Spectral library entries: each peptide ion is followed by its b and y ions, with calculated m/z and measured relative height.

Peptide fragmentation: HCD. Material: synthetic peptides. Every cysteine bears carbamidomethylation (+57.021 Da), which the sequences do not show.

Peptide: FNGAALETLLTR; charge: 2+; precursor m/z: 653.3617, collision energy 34
> 175.119 14.4 "y1"
> 262.119 49.9 "b2"
> 276.167 13.7 "y2"
> 319.140 57.2 "b3"
> 389.251 16.2 "y3"
> 390.177 8.5 "b4"
> 423.258 0.6 "y7++"
> 461.214 2.7 "b5"
> 502.335 13.6 "y4"
> 574.298 0.9 "b6"
> 603.382 49.3 "y5"
> 732.425 79.6 "y6"
> 845.509 80.8 "y7"
> 916.546 100.0 "y8"
> 987.583 21.0 "y9"
> 1044.605 78.8 "y10"
> 1158.648 9.9 "y11"

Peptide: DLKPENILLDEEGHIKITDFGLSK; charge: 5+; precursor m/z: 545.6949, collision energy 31
> 147.113 16.3 "y1"
> 229.118 24.3 "b2"
> 234.145 20.2 "y2"
> 292.158 1.5 "b5++"
> 347.229 4.5 "y3"
> 349.179 5.4 "b6++"
> 357.213 3.8 "b3"
> 404.250 8.0 "y4"
> 504.790 5.3 "y9++"
> 525.279 2.7 "y14+++"
> 551.319 26.4 "y5"
> 563.621 14.6 "y15+++"
> 583.309 14.6 "b5"
> 601.316 21.8 "y16+++"
> 629.861 6.6 "y11++"
> 639.011 4.4 "y17+++"
> 658.372 18.0 "y12++"
> 666.346 10.4 "y6"
> 697.352 59.4 "b6"
> 722.893 19.4 "y13++"
> 767.393 18.4 "y7"
> 787.415 39.1 "y14++"
> 810.436 28.9 "b7"
> 844.928 100.0 "y15++"
> 880.477 14.5 "y8"
> 901.470 25.6 "y16++"
> 958.012 5.0 "y17++"
> 1008.572 13.7 "y9"
> 1121.656 6.1 "y10"

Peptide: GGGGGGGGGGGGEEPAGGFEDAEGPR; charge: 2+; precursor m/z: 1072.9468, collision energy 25
> 172.072 0.7 "b3"
> 175.119 2.7 "y1"
> 229.093 1.3 "b4"
> 272.172 6.9 "y2"
> 286.115 2.5 "b5"
> 329.193 35.4 "y3"
> 343.136 3.4 "b6"
> 400.158 2.6 "b7"
> 457.179 4.4 "b8"
> 458.236 8.9 "y4"
> 514.200 4.1 "b9"
> 529.273 21.0 "y5"
> 571.222 4.0 "b10"
> 628.243 4.5 "b11"
> 644.300 13.7 "y6"
> 685.265 3.1 "b12"
> 773.342 11.9 "y7"
> 814.307 15.9 "b13"
> 816.350 1.5 "y17++"
> 844.861 1.2 "y18++"
> 873.372 3.9 "y19++"
> 901.882 7.1 "y20++"
> 920.411 7.2 "y8"
> 930.393 6.9 "y21++"
> 943.350 48.4 "b14"
> 958.904 6.1 "y22++"
> 977.432 13.6 "y9"
> 987.415 4.4 "y23++"
> 1015.925 6.4 "y24++"
> 1034.454 33.7 "y10"
> 1040.403 1.8 "b15"
> 1044.436 1.2 "y25++"
> 1105.491 6.5 "y11"
> 1111.440 13.6 "b16"
> 1168.461 4.8 "b17"
> 1202.544 100.0 "y12"
> 1225.483 2.5 "b18"
> 1331.586 17.8 "y13"
> 1372.551 2.7 "b19"
> 1460.629 3.9 "y14"
> 1501.594 2.7 "b20"
> 1517.650 5.5 "y15"
> 1574.672 5.7 "y16"
> 1616.621 2.4 "b21"
> 1631.693 4.5 "y17"
> 1688.715 5.0 "y18"
> 1745.736 2.1 "y19"
> 1816.700 2.3 "b23"

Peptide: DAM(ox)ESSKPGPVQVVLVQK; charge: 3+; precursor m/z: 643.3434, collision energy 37
> 147.113 91.3 "y1"
> 187.071 78.6 "b2"
> 244.166 71.7 "y4++"
> 275.171 75.7 "y2"
> 334.107 89.2 "b3"
> 374.240 71.3 "y3"
> 463.149 14.1 "b4"
> 487.324 70.0 "y4"
> 505.324 10.2 "y9++"
> 582.361 66.5 "y11++"
> 586.392 56.9 "y5"
> 646.408 8.4 "y12++"
> 685.461 47.4 "y6"
> 733.440 20.9 "y14++"
> 797.962 15.0 "y15++"
> 813.519 49.2 "y7"
> 1066.662 19.5 "y10"
> 1163.715 100.0 "y11"

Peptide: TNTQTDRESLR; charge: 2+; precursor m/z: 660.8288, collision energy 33
> 175.119 100.0 "y1"
> 216.098 55.9 "b2"
> 288.203 10.9 "y2"
> 317.146 16.5 "b3"
> 330.693 98.4 "y5++"
> 375.235 41.9 "y3"
> 502.760 8.9 "y8++"
> 504.278 16.6 "y4"
> 553.283 19.2 "y9++"
> 610.305 11.7 "y10++"
> 817.380 10.6 "b7"
> 946.422 20.6 "b8"
> 1033.454 13.7 "b9"
> 1146.539 29.3 "b10"

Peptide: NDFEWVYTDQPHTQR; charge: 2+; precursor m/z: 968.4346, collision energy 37
> 230.077 96.4 "b2"
> 377.146 100.0 "b3"
> 506.188 42.5 "b4"
> 638.337 51.1 "y5"
> 766.395 76.3 "y6"
> 982.470 28.1 "y8"
> 1145.533 67.2 "y9"
> 1244.602 50.3 "y10"

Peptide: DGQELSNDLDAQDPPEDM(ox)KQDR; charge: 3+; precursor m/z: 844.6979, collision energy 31
> 173.056 15.5 "b2"
> 175.119 11.2 "y1"
> 290.146 3.9 "y2"
> 301.114 29.8 "b3"
> 347.171 2.2 "y5++"
> 418.204 6.9 "y3"
> 430.157 27.8 "b4"
> 517.732 16.0 "y8++"
> 543.241 15.7 "b5"
> 546.299 3.3 "y4"
> 566.259 100.0 "y9++"
> 623.772 1.6 "y10++"
> 693.335 13.0 "y5"
> 723.320 5.5 "y12++"
> 780.833 4.3 "y13++"
> 808.362 4.6 "y6"
> 837.375 2.9 "y14++"
> 859.343 10.6 "b8"
> 894.889 1.9 "y15++"
> 937.404 3.8 "y7"
> 951.910 3.1 "y16++"
> 972.427 5.7 "b9"
> 995.426 10.1 "y17++"
> 1034.457 13.2 "y8"
> 1051.968 3.8 "y18++"
> 1116.490 3.7 "y19++"
> 1131.510 80.4 "y9"
> 1246.537 7.2 "y10"
> 1374.595 1.7 "y11"
> 1445.633 2.3 "y12"
> 1560.659 2.2 "y13"

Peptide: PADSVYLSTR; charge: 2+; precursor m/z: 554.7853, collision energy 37
> 169.097 51.2 "b2"
> 175.119 26.0 "y1"
> 276.167 6.8 "y2"
> 284.124 61.9 "b3"
> 363.199 19.3 "y3"
> 371.156 27.6 "b4"
> 470.225 4.3 "b5"
> 476.283 24.3 "y4"
> 639.346 81.4 "y5"
> 738.414 26.2 "y6"
> 825.446 69.0 "y7"
> 940.473 100.0 "y8"
> 1011.511 98.5 "y9"

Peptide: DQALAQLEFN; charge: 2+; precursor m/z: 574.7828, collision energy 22
> 133.061 100.0 "y1"
> 244.093 30.5 "b2"
> 280.129 66.8 "y2"
> 315.130 37.1 "b3"
> 409.172 15.2 "y3"
> 428.214 29.3 "b4"
> 499.251 26.9 "b5"
> 522.256 26.3 "y4"
> 627.310 29.1 "b6"
> 650.314 13.5 "y5"
> 721.352 16.6 "y6"
> 834.436 9.6 "y7"
> 869.436 41.3 "b8"
> 1016.505 18.0 "b9"